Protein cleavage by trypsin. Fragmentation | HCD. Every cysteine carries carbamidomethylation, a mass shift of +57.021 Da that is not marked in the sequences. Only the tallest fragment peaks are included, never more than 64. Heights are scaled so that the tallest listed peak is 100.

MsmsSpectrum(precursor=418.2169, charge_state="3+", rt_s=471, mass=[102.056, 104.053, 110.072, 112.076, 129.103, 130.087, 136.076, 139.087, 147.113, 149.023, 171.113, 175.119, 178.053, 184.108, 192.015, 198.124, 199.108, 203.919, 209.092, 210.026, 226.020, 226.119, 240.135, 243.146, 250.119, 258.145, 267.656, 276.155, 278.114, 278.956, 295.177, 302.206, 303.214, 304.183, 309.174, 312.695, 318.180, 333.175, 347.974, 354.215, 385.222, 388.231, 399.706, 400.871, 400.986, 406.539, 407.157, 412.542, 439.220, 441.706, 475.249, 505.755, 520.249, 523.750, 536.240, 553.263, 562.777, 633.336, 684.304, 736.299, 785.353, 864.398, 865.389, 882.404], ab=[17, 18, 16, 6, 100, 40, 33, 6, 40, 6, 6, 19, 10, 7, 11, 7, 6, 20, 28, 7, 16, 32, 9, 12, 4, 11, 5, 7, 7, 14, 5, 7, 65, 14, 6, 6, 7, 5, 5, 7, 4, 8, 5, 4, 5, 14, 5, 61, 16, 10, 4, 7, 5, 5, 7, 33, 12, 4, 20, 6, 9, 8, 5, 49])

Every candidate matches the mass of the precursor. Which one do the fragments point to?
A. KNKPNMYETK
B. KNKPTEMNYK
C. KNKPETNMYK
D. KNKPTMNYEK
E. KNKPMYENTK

Candidate D.

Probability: 99%
Fragment annotation: imm E = 102.056, imm M = 104.053, y1-H2O = 129.103, y1-NH3 = 130.087, imm Y = 136.076, y1 = 147.113, internal-PT-CO = 171.113, internal-PT = 199.108, b2-NH3 = 226.119, b2 = 243.146, internal-NY-CO = 250.119, y2-H2O = 258.145, y2 = 276.155, internal-NY = 278.114, b3-NH3 = 354.215, internal-NYE = 407.157, precursor-NH3(3+) = 412.542, y3 = 439.220, y7(2+) = 441.706, y8(2+) = 505.755, y4-NH3 = 536.240, y4 = 553.263, y9(2+) = 562.777, y5 = 684.304, internal-PTMNYE = 736.299, y6 = 785.353, y7-H2O = 864.398, y7 = 882.404